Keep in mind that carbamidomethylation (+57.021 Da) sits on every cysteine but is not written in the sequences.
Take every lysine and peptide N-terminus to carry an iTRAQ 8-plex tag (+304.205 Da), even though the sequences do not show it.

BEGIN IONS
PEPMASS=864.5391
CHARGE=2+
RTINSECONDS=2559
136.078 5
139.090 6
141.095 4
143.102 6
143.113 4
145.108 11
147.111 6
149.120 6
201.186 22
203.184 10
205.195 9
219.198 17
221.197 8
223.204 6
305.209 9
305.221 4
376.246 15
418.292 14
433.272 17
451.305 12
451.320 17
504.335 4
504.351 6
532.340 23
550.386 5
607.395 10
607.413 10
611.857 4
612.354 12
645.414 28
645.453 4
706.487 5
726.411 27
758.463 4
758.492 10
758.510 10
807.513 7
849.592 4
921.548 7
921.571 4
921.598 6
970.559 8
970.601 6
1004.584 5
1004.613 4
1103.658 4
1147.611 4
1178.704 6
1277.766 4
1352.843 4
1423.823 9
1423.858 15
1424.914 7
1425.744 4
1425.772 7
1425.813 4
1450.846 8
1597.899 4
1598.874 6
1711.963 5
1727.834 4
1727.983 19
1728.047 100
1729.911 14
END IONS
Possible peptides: {"AGVLLYTVGVK": "99%"}
Formula: C67[13C]14H138N18[15N]2O20
Calculated mass: 1727.0807 Da
Share of listed intensity explained: 28%
Neutral mass: 1727.064 Da
Labelled peaks: 136.08 = immonium Y, 376.25 = b1, 433.27 = b2, 451.32 = y1, 504.35 = a3, 532.34 = b3, 550.39 = y2, 607.41 = y3, 645.41 = b4, 706.49 = y4, 758.51 = b5, 807.51 = y5, 921.57 = b6, 970.60 = y6, 1004.61 = b7-H2O, 1103.66 = b8-H2O, 1178.70 = b9, 1277.77 = b10, 1352.84 = y10

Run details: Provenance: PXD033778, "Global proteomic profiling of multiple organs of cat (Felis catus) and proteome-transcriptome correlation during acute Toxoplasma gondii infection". Source species: Felis catus. Enzymatic digestion was performed using trypsin. The measurements were made on TripleTOF 5600.